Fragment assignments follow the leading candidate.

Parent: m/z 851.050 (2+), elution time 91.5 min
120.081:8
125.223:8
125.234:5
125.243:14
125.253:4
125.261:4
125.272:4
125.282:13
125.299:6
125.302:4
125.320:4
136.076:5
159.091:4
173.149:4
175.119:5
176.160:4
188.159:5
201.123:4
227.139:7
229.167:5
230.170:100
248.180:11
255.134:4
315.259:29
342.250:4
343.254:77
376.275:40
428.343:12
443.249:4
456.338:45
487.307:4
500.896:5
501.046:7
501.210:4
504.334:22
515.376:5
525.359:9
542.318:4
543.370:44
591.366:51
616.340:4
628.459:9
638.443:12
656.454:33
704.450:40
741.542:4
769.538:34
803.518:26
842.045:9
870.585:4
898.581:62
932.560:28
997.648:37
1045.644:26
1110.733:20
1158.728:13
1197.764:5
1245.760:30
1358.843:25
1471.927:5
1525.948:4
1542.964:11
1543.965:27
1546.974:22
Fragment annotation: 376.275 (y1), 504.334 (y2), 591.366 (y3), 704.450 (y4), 803.518 (y5), 932.560 (y6), 1045.644 (y7), 1158.728 (y8), 1245.760 (y9), 1358.843 (y10), 343.254 (b1), 456.338 (b2), 543.370 (b3), 656.454 (b4), 769.538 (b5), 898.581 (b6), 997.648 (b7), 1110.733 (b8), 1197.764 (b9), 487.307 (y2-NH3), 525.359 (b3-H2O), 638.443 (b4-H2O), 315.259 (a1), 428.343 (a2), 515.376 (a3), 628.459 (a4), 741.542 (a5), 870.585 (a6), 842.045 (precursor-H2O++), 201.123 (int(IS)), 443.249 (int(SLLE)), 230.170 (tag ion)
Shortlist:
1. [TMT6plex]-LISLLEVLSQK[TMT6plex] | 99%
Mods: a TMT 6/10/11-plex tag on the N-terminus and a TMT 6/10/11-plex tag on K11
Bond coverage: 10 of 10
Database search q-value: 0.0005
Protein match: Filamin B (FLNB, A0A8C5BRU9)
Protein positions: 72-82
Species: Gadus morhua
Observed mass: 1700.085 Da

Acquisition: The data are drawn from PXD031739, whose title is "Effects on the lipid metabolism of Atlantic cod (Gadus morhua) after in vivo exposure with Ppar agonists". organism=Gadus morhua. The sample: material: liver. The enzyme used for digestion was trypsin. Note that the data were acquired on Q Exactive with HCD fragmentation.